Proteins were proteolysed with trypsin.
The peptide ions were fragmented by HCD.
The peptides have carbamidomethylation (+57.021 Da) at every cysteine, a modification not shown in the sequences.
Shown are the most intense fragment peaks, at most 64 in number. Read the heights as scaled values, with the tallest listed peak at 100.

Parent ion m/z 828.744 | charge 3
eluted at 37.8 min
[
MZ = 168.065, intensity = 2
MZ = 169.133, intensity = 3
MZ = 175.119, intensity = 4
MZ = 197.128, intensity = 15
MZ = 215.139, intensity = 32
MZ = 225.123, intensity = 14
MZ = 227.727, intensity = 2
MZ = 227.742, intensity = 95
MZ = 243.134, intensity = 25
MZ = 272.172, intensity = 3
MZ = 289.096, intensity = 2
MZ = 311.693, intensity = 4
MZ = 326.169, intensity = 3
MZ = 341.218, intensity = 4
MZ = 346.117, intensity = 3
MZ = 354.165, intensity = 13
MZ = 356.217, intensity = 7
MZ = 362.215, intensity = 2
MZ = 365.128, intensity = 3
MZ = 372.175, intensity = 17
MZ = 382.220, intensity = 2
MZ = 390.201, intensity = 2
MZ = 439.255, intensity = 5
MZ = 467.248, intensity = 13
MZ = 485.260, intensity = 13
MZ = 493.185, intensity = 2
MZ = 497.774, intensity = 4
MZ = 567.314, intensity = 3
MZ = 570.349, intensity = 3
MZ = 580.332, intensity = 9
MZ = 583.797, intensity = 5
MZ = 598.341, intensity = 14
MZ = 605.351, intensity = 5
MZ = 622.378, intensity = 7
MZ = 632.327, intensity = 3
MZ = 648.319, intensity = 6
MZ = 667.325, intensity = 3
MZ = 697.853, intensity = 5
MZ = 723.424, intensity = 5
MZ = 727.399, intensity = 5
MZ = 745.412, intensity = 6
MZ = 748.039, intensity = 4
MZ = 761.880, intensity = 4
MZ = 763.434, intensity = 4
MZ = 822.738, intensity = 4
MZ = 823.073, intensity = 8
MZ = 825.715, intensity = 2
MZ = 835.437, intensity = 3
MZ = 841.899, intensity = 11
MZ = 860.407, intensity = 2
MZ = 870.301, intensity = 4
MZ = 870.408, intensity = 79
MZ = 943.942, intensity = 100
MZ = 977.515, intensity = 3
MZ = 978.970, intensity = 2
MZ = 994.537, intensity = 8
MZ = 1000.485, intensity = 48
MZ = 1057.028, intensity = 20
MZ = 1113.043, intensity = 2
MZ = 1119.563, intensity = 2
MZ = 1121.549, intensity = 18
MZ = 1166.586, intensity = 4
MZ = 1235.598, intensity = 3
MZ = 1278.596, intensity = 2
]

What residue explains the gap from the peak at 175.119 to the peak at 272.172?
The spacing of 97.053 matches proline (P), whose residue mass is 97.053.

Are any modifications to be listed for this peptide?
No modifications to list.

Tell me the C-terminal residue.
Arginine, written R.

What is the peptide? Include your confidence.
ELELLFGCQVEGDAAETPPRPR
Match confidence: 0.99

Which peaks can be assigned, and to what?
m/z 175.119: y1
m/z 215.139: a2
m/z 225.123: b2-H2O
m/z 243.134: b2
m/z 272.172: y2
m/z 289.096: internal-CQ
m/z 311.693: y5++
m/z 346.117: internal-GCQ
m/z 354.165: b3-H2O
m/z 356.217: internal-LEL
m/z 362.215: y6++
m/z 365.128: internal-FGC
m/z 372.175: b3
m/z 467.248: b4-H2O
m/z 485.260: b4
m/z 493.185: internal-FGCQ
m/z 497.774: y9++
m/z 570.349: a5
m/z 580.332: b5-H2O
m/z 583.797: y11++
m/z 598.341: b5
m/z 605.351: y5-NH3
m/z 622.378: y5
m/z 648.319: y12++
m/z 697.853: y13++
m/z 723.424: y6
m/z 727.399: b6-H2O
m/z 745.412: b6
m/z 748.039: y20+++
m/z 761.880: y14++
m/z 822.738: precursor-H2O+++
m/z 823.073: precursor-NH3+++
m/z 835.437: y7-NH3
m/z 841.899: y15++
m/z 870.408: y16++
m/z 943.942: y17++
m/z 977.515: y9-NH3
m/z 994.537: y9
m/z 1000.485: y18++
m/z 1057.028: y19++
m/z 1113.043: y20-NH3++
m/z 1121.549: y20++
m/z 1166.586: y11
m/z 1278.596: y12-NH3